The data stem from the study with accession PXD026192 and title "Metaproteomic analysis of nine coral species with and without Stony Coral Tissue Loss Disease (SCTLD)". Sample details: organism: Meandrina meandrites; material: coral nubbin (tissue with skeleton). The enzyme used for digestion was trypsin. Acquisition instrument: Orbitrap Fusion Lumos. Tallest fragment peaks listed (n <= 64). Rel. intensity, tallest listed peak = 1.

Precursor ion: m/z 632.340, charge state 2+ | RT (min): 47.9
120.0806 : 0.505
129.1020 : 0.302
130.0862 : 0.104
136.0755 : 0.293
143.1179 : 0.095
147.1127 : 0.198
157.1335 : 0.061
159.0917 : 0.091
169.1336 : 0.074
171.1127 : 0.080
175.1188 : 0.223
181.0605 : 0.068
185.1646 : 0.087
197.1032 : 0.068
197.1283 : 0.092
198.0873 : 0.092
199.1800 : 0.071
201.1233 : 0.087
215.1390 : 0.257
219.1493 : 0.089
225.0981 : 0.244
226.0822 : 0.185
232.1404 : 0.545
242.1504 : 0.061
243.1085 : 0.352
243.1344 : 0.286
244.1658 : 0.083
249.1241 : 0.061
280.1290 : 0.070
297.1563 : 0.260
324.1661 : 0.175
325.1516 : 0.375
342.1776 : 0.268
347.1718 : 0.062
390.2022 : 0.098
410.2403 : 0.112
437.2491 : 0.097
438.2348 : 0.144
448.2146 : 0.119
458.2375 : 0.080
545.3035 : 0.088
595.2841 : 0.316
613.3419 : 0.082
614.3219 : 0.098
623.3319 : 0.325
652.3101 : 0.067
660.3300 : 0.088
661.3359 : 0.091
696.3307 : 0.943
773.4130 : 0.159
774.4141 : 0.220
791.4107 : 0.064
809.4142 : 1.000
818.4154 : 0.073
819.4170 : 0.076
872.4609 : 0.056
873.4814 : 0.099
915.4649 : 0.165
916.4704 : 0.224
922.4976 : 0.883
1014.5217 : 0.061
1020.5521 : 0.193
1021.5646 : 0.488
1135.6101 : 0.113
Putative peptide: QNVLLTFTDGR
Confidence in the match: secure
Could also be: none
Mods: none | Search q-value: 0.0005 | Neutral mass: 1262.665 Da | Stretches of unproven order: T8-D9
Assigned peaks:
* 120.0806 = imm. F
* 175.1188 = y1+
* 197.1283 = int. LT-H2O
* 215.1390 = int. LT
* 225.0981 = b2-H2O+
* 226.0822 = b2-NH3+
* 232.1404 = y2+
* 243.1085 = b2+
* 249.1241 = int. TF
* 324.1661 = b3-H2O+
* 325.1516 = b3-NH3+
* 342.1776 = b3+
* 437.2491 = b4-H2O+
* 438.2348 = b4-NH3+
* 448.2146 = y4+
* 595.2841 = y5+
* 623.3319 = p-H2O++
* 696.3307 = y6+
* 791.4107 = y7-H2O+
* 809.4142 = y7+
* 922.4976 = y8+
* 1014.5217 = b9-H2O+
* 1021.5646 = y9+
* 1135.6101 = y10+
Likely co-fragmented peptide: LEFVLDNGNLK, 2+, precursor 631.35. Ions: y1+ 147.1127, b2+ 243.1344, b3+ 390.2022, y5+ 545.3035, y6+ 660.3300, y7+ 773.4130